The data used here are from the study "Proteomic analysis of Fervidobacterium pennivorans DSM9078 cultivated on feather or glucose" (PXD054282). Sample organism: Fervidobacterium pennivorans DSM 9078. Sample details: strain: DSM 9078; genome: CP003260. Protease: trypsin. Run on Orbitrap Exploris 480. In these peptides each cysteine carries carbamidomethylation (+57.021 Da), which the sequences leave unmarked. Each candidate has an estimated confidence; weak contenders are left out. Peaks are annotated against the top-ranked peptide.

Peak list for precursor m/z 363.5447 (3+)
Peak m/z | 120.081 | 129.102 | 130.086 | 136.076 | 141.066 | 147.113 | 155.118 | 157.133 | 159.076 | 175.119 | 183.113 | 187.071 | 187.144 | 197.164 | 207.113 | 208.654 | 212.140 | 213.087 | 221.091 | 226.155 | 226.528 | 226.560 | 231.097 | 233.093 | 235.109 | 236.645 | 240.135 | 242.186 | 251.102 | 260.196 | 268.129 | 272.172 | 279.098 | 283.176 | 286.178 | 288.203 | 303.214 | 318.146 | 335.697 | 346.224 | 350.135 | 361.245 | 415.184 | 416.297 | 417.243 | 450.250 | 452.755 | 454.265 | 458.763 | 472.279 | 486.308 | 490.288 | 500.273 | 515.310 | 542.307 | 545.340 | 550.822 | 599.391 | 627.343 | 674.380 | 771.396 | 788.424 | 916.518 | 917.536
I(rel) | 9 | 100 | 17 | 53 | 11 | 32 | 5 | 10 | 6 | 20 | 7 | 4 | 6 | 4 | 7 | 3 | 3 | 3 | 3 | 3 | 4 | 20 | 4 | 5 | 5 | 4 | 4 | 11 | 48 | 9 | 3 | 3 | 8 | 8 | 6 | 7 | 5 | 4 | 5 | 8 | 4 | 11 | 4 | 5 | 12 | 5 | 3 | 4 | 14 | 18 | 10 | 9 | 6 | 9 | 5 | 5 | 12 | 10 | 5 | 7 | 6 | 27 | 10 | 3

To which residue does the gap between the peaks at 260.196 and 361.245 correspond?
The gap comes to 101.049. The residue that fits is threonine (T), residue mass 101.048.

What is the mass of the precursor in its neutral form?
It is 1087.612 Da, since (m/z − 1.00728) × 3 gives that value.

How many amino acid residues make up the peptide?
Its length is 9 residues.

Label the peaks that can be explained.
| m/z | ion |
|---|---|
| 147.113 | y1 +K |
| 260.196 | y2 +L |
| 361.245 | y3 +T |
| 490.288 | y4 +E |
| 242.186 | b2 +LK |
| 500.273 | b4 +EE |
| 129.102 | y1-18 |
| 130.086 | y1-17 |
| 472.279 | y4-18 |
| 236.645 | y4-18^2 |
| 286.178 | y5-18^2 |

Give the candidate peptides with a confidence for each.
* LKEEVETLK (confidence 99%)